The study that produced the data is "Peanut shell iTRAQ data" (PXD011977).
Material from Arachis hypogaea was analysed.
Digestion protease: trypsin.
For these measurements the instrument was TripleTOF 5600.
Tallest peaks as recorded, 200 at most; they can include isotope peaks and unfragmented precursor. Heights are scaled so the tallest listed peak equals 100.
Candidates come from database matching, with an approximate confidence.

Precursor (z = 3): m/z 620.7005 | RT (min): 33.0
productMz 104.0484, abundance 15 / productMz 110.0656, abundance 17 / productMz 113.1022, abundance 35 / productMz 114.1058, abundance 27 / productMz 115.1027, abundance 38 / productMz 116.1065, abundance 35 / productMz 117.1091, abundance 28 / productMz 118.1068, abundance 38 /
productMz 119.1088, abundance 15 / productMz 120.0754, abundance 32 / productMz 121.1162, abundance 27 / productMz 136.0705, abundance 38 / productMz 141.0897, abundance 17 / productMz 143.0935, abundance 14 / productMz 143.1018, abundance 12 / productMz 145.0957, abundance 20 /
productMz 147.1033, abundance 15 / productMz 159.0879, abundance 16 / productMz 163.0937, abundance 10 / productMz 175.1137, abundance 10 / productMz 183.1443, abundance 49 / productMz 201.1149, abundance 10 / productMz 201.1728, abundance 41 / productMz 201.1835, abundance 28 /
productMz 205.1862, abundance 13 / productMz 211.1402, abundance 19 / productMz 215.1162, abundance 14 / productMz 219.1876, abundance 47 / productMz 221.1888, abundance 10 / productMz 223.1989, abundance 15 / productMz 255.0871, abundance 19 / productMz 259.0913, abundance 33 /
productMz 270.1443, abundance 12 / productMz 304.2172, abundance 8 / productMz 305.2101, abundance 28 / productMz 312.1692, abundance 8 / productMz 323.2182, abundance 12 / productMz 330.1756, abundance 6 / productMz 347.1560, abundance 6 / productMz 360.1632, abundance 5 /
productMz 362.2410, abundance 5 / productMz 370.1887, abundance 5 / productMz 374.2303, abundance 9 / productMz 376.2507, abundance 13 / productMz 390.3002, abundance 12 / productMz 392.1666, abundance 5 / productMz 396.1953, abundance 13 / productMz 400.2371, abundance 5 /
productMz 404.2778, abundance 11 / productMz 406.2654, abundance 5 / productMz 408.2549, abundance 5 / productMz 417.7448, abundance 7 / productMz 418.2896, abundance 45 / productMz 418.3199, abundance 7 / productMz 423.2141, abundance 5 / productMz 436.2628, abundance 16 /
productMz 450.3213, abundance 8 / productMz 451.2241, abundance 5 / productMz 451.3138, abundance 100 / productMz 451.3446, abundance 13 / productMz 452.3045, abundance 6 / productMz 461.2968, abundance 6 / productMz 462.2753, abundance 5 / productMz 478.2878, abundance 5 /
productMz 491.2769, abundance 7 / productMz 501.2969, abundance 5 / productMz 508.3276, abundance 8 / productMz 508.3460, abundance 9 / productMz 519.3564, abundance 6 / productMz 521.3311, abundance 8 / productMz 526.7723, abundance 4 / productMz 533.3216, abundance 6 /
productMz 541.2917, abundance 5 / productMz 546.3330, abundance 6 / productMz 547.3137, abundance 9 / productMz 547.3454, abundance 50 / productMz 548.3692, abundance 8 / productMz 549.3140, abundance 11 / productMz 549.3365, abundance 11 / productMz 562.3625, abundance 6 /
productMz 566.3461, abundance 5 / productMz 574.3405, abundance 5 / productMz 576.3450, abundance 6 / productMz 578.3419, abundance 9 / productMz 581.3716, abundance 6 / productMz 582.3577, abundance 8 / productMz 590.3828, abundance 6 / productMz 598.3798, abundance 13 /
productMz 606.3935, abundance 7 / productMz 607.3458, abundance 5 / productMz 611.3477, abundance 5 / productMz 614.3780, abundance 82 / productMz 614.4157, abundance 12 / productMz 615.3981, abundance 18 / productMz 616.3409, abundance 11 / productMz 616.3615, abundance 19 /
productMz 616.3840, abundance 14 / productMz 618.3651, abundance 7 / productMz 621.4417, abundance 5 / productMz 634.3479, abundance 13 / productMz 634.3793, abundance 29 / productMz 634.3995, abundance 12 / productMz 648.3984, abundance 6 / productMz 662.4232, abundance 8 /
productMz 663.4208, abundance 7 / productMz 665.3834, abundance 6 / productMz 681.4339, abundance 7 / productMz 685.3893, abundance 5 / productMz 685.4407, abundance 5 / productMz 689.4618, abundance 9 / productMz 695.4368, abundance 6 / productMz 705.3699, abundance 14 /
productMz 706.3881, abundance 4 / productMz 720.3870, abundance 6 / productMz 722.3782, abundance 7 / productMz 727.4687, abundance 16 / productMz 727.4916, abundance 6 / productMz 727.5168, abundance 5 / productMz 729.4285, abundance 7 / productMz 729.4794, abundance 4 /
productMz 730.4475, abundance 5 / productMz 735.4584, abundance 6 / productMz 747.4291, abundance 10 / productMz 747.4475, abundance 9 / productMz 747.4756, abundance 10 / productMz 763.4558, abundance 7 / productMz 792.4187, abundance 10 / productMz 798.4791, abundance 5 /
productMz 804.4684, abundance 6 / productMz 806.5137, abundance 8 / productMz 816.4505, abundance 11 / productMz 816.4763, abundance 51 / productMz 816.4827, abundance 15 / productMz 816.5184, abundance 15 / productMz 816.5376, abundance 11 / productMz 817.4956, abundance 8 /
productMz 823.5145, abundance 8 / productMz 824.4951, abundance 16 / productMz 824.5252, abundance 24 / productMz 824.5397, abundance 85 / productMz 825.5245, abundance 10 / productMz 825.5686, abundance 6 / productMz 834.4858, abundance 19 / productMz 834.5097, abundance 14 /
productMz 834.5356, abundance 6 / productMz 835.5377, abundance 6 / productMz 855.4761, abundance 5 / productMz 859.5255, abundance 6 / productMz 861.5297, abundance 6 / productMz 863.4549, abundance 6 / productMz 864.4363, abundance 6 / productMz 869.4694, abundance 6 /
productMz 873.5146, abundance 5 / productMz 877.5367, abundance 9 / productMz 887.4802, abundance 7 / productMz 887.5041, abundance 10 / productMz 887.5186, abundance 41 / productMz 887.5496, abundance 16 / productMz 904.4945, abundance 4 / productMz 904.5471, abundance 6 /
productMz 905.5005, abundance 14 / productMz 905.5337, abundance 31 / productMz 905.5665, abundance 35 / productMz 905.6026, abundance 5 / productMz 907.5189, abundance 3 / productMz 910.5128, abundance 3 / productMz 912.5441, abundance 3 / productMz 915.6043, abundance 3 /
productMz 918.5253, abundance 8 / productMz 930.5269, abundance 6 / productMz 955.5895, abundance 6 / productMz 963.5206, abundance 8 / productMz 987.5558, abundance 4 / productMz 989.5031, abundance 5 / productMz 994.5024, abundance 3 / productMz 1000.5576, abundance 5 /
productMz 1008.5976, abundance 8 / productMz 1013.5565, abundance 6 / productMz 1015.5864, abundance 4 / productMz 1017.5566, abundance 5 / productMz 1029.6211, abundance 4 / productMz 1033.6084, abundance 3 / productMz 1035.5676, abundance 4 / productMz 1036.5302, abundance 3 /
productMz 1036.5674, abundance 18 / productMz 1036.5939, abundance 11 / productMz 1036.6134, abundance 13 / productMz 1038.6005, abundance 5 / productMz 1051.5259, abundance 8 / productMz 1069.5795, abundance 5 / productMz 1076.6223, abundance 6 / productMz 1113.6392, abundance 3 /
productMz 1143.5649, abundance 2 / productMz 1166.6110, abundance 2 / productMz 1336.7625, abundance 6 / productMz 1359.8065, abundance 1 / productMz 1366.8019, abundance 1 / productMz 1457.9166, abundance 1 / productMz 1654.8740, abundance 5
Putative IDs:
1) (+304.21)-LESISAMPIYK(+304.21) | 99%
PTMs: an iTRAQ 8-plex tag on the N-terminus and an iTRAQ 8-plex tag on K11 | Explained intensity: 33% | Cleavages seen: 10 of 10 | Observed mass: 1859.080 Da | Order not shown by the fragments: none
Identified fragments:
  113.1022 reporter
  114.1058 reporter
  115.1027 reporter
  116.1065 reporter
  117.1091 reporter
  118.1068 reporter
  119.1088 reporter
  121.1162 reporter
  390.3002 a1
  418.2896 b1
  451.3138 y1
  478.2878 y5(2+)
  547.3454 b2
  614.3780 y2
  616.3615 b3-H2O
  634.3793 b3
  727.4687 y3
  747.4475 b4
  806.5137 y4-H2O
  816.4763 b5-H2O
  824.5252 y4
  825.5245 y4+i
  834.4858 b5
  877.5367 a6
  887.5186 b6-H2O
  905.5337 b6
  1036.5674 b7
  1113.6392 y7